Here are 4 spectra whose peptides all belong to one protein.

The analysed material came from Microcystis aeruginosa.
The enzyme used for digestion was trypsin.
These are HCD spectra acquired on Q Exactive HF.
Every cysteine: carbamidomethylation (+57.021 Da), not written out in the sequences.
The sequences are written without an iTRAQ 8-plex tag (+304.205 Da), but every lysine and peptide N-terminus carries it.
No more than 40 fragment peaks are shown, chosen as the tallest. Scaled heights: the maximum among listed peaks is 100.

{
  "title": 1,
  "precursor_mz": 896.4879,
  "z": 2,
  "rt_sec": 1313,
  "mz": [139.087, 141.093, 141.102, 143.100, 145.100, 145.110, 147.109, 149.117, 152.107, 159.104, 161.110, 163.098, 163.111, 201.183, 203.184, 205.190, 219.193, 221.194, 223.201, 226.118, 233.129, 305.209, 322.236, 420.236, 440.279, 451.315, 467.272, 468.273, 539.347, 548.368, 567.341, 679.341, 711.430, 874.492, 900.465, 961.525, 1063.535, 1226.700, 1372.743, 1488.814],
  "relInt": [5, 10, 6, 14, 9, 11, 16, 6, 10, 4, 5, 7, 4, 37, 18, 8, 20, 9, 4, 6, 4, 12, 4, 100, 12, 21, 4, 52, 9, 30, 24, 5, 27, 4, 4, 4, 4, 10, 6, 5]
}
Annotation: {"y1 +K": 451.315, "y3 +PY": 711.430, "y4 +Y": 874.492, "y5 +S": 961.525, "y10": 1372.743, "b1 +D": 420.236, "b7-18": 900.465, "b8-18": 1063.535, "PAG internal": 226.118, "cleaved tag": 305.209}
Match: DPAGSVSYPYK
Match confidence: very strong, 98%
Lower-ranked matches: none found

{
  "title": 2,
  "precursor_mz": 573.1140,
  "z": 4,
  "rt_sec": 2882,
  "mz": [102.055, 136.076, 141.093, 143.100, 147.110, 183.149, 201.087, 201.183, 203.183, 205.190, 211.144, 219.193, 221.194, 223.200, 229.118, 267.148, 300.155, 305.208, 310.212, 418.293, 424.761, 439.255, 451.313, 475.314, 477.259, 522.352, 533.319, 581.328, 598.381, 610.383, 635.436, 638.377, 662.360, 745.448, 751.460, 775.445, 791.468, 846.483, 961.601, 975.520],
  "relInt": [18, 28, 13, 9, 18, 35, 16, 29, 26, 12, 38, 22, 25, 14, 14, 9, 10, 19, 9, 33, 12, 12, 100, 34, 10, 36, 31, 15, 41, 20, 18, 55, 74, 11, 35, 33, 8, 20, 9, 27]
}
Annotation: {"y1 +K": 451.313, "y2 +A": 522.352, "y3 +I": 635.436, "b1 +L": 418.293, "b2 +G": 475.314, "b3 +Y": 638.377, "b4 +I": 751.460, "b6 +PI": 961.601, "a3": 610.383, "VEA internal": 300.155, "PIV internal": 310.212, "PIVE internal": 439.255, "PIVEAA internal": 581.328, "immonium E": 102.055, "immonium Y": 136.076, "cleaved tag": 305.208}
Match: LGYIPIVEAAPLIIAK
Match confidence: very strong, 99%
Lower-ranked matches: none found

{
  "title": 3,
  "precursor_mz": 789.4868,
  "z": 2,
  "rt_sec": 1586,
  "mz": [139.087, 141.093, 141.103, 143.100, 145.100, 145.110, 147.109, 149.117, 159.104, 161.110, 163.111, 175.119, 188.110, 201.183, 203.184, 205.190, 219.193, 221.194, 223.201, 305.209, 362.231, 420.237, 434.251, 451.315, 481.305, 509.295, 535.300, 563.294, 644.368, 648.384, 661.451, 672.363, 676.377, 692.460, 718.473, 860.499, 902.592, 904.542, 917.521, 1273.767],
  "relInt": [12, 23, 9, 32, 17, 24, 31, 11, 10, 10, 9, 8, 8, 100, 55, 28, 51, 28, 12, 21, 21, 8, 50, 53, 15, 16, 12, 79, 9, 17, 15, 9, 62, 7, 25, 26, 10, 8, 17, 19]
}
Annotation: {"y1 +K": 451.315, "y3 +PL": 661.451, "y4 +G": 718.473, "y6 +IA": 902.592, "b1 +E": 434.251, "b2 +E": 563.294, "b3 +I": 676.377, "b5 +IA": 860.499, "b6 +G": 917.521, "a2": 535.300, "a3": 648.384, "cleaved tag": 305.209}
Match: EEIIAGPLK
Match confidence: very strong, 99%
Lower-ranked matches: none found

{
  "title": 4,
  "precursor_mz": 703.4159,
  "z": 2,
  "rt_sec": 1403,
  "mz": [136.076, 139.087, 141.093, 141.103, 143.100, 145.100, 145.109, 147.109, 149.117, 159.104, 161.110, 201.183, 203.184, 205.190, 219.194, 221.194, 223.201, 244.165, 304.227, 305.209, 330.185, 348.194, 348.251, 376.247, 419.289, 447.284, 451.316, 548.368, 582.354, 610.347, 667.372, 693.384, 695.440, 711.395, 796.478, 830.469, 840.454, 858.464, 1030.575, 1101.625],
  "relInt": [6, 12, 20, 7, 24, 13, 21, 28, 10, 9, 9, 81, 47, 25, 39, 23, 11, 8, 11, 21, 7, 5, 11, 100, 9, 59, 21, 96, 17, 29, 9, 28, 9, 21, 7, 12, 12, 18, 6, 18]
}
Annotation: {"y1 +K": 451.316, "y2 +P": 548.368, "y3 +F": 695.440, "y4 +T": 796.478, "y6 +AY": 1030.575, "b1 +A": 376.247, "b2 +A": 447.284, "b3 +Y": 610.347, "b4 +T": 711.395, "b5 +F": 858.464, "b4-18": 693.384, "b5-18": 840.454, "a1": 348.251, "a2": 419.289, "a3": 582.354, "a5": 830.469, "immonium Y": 136.076, "cleaved tag": 305.209}
Match: AAYTFPK
Match confidence: very strong, 99%
Lower-ranked matches: none found

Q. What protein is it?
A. Bicarbonate transport system substrate-binding protein (MAE_19990, B0JXJ4).

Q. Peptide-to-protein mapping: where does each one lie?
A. LGYIPIVEAAPLIIAK (65-80), AAYTFPK (191-197), EEIIAGPLK (326-334), DPAGSVSYPYK (358-368).

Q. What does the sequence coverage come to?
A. The covered part amounts to 43 of 452 residues (10%).